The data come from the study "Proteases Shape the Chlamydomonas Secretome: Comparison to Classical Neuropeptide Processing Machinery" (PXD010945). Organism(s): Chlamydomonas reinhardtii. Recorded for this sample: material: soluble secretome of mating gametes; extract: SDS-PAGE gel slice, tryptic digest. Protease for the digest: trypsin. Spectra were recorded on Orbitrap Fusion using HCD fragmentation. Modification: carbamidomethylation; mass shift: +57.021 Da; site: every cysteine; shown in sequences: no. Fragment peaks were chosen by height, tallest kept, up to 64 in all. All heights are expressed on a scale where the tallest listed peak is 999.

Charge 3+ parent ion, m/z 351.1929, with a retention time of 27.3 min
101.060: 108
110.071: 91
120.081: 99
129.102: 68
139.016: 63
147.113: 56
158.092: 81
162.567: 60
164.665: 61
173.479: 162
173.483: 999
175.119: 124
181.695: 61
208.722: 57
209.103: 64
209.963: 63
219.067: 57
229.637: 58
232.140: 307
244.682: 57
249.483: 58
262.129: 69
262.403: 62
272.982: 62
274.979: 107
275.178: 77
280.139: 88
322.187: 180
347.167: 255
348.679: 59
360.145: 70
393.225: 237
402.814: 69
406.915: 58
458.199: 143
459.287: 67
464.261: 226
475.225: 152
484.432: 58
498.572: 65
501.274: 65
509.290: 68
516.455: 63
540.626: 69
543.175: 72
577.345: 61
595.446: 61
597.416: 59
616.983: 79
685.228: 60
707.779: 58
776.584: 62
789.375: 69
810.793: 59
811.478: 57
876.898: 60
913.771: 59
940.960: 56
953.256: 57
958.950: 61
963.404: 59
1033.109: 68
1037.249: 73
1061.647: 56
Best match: AIHAAIQDGR 0.99
Modifications: none
Molecular formula: C44H74N16O14
Calculated mass: 1050.5570 Da
Precursor mass error: -0.2 ppm
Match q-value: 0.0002
Residues whose order the peaks leave open: A1-H3
Peaks accounted for:
232.140	y2
347.167	y3
393.225	b4
464.261	b5
322.187	b3
475.225	y4
458.199	y4-NH3
175.119	y1
110.071	imm(H)
280.139	int. HAA
158.092	y1-NH3
577.345	b6